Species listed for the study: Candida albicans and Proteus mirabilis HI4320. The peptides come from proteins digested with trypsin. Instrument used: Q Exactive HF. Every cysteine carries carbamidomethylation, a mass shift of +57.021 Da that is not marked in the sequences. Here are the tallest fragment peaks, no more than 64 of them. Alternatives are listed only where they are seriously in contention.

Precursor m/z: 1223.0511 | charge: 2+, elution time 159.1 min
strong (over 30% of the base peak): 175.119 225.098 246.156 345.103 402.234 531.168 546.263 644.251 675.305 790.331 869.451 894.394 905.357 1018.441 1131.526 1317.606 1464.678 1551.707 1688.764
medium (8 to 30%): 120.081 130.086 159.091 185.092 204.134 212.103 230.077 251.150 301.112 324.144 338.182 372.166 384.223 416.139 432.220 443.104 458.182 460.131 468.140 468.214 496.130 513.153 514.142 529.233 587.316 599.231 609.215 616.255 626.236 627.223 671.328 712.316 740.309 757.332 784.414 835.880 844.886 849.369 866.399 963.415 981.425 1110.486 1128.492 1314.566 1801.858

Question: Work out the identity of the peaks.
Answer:
790.331 y7
675.305 y6
1551.707 y13
246.156 y2
1317.606 y11
1018.441 y9
1131.526 y10
1688.764 y14
905.357 y8
531.168 b5
1464.678 y12
894.394 b8
546.263 y5
175.119 y1
644.251 b6
345.103 int(DND)
225.098 int(HS)
866.399 a8
981.425 b9
251.150 int(LH)
230.077 int(DN)
627.223 b6-NH3
616.255 a6
416.139 b4
514.142 b5-NH3
757.332 b7
432.220 y4
460.131 int(DNDD)
963.415 b9-H2O
1110.486 b10-H2O
529.233 y5-NH3
372.166 int(HSF)
740.309 b7-NH3
159.091 immonium W
513.153 b5-H2O
1801.858 y15
844.886 y14(2+)
1128.492 b10
1314.566 b11
338.182 int(LHS)
626.236 b6-H2O
120.081 immonium F
835.880 y14-H2O(2+)
301.112 b3

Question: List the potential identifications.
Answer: ADNDDLLHSFWLLDDENGEAR 99%